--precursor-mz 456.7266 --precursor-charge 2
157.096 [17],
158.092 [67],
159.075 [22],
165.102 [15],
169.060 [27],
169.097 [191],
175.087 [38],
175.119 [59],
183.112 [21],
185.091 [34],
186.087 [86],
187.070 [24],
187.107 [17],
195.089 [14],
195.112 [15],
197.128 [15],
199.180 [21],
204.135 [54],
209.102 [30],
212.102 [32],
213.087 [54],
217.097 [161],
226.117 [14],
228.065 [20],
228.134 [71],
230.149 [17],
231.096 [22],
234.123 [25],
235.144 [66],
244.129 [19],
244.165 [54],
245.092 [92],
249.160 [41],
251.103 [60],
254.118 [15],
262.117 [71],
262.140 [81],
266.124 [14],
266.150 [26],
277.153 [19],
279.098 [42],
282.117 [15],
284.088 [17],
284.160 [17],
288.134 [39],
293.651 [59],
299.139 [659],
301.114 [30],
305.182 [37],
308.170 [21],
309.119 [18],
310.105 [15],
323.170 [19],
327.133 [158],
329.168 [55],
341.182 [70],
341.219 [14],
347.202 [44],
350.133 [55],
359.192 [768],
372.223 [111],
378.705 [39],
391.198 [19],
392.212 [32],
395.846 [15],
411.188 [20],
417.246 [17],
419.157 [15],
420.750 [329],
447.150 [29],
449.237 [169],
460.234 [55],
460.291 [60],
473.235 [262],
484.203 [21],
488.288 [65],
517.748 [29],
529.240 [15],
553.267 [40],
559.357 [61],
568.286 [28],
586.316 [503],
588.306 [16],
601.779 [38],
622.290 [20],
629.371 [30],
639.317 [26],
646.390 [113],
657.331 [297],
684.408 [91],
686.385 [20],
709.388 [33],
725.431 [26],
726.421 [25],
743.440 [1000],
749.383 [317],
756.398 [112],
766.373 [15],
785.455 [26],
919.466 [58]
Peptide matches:
  YYINPDK | 98%
Matched intensity: 35% | Cleavages seen: 5 of 6 | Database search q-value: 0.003 | Protein match: Glycine cleavage system H protein 5 (gcvH5, O66720) | Protein positions: 15-21 | Precursor neutral mass: 911.439 Da
Peak assignments: 244.129 (y2-18), 262.140 (y2), 299.139 (a2), 327.133 (b2), 341.182 (y3-18), 359.192 (y3), 391.198 (internal-YIN), 473.235 (y4), 586.316 (y5), 749.383 (y6)

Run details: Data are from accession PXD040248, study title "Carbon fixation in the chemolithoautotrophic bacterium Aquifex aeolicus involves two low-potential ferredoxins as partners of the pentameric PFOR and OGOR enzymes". This sample is of Aquifex aeolicus origin. Conditions of this sample: strain: VF5; material: cells; medium: SME mineral medium with thiosulfate under H2/CO2; time: late exponential phase; extract: total protein extract (5% SDS), S-Trap digestion. The peptides result from digestion with trypsin. These are HCD spectra acquired on Q Exactive.